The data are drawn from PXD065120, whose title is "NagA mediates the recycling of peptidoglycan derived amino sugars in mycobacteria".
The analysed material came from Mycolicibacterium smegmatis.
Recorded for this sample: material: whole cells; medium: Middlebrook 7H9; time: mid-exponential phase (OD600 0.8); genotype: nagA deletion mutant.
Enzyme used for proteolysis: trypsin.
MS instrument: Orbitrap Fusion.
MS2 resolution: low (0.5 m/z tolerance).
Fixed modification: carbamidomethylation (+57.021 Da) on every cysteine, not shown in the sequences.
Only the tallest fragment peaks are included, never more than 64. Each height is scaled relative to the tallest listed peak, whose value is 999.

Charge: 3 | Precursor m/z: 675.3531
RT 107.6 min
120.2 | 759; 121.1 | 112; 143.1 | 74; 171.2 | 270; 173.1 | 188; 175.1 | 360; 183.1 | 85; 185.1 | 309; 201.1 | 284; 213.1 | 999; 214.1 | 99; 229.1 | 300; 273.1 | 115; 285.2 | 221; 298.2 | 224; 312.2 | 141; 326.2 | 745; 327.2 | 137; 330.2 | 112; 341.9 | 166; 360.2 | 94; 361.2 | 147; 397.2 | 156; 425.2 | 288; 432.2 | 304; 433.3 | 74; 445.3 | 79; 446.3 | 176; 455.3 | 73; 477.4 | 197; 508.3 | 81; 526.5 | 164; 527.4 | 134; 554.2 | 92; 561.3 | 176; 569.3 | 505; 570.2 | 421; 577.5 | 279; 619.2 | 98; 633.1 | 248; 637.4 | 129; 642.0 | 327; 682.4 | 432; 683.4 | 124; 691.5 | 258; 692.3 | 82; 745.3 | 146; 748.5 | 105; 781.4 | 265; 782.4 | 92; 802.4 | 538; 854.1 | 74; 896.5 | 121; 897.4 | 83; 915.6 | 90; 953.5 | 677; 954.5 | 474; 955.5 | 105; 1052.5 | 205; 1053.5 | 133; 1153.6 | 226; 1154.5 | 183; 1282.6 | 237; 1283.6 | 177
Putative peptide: IGFPDIVETVGDVLHAADR [confident]
Elemental formula: C90H142N24O29; Theoretical neutral mass: 2023.0375 Da; Mass error: +0.0 ppm; Share of listed intensity explained: 53%; Bonds covered: 14 of 18; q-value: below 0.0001; Observed mass: 2023.037 Da; Residues the ladder does not order: I1-G2, P4-I6, A17-D18
Annotated peaks:
120.2,F immonium
143.1,a2
171.2,b2
175.1,y1
273.1,y2-NH3
285.2,y5(2+)
341.9,y6(2+)
361.2,y3
397.2,b4-H2O
432.2,y4
433.3,y4+i
455.3,y13-H2O(3+)
477.4,y9(2+)
569.3,y5
577.5,y11(2+)
642.0,y12(2+)
682.4,y6
683.4,y6+i
691.5,y13(2+)
781.4,y7
782.4,y7+i
854.1,y16(2+)
896.5,y8
897.4,y8+i
953.5,y9
954.5,y9+i
1052.5,y10
1053.5,y10+i
1153.6,y11
1154.5,y11+i
1282.6,y12
1283.6,y12+i